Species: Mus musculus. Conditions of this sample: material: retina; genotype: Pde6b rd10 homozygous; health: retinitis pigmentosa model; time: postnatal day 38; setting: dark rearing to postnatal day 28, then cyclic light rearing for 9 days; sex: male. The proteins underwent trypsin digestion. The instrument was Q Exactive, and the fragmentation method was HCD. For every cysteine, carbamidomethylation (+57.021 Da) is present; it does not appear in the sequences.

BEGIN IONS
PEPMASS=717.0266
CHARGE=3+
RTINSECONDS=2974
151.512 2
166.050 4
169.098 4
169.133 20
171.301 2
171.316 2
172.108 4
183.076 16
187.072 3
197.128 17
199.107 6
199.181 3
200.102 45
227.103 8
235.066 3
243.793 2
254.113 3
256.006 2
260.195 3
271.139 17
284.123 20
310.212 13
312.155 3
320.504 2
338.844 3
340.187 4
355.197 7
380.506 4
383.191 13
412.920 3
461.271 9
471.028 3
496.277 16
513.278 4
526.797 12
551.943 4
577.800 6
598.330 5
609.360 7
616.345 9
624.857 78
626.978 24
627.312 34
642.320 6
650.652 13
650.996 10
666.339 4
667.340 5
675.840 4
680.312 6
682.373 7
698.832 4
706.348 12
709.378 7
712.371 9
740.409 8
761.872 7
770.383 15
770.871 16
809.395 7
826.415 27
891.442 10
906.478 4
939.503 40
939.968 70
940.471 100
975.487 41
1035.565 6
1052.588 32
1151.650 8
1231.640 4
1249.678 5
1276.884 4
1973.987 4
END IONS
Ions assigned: 940.471 is y17(2+) M+1 | 939.968 is y17(2+) | 200.102 is b2 | 975.487 is y18(2+) | 627.312 is y17(3+) M+1 | 626.978 is y17(3+) | 271.139 is b3 | 183.076 is b2-NH3 | 770.383 is y14(2+) | 706.348 is y13(2+) | 891.442 is y16(2+) | 740.409 is y8 | 761.872 is y14-NH3(2+) | 642.320 is y12(2+) | 577.800 is y11(2+) | 172.108 is a2 | 340.187 is int. PEL | 513.278 is y10(2+) | 254.113 is b3-NH3
First choice: AQAPELQQEEERPGAVGSPR
Confidence: 90%
PTMs: none
Chemical formula: C89H145N29O33
Theoretical neutral mass: 2148.0560 Da
Share of listed intensity explained: 45%
Bonds covered: 9 of 19
Protein's organism: Mus musculus
Stretches of unproven order: A1-Q2, E5-L6, E11-R12, P13-R20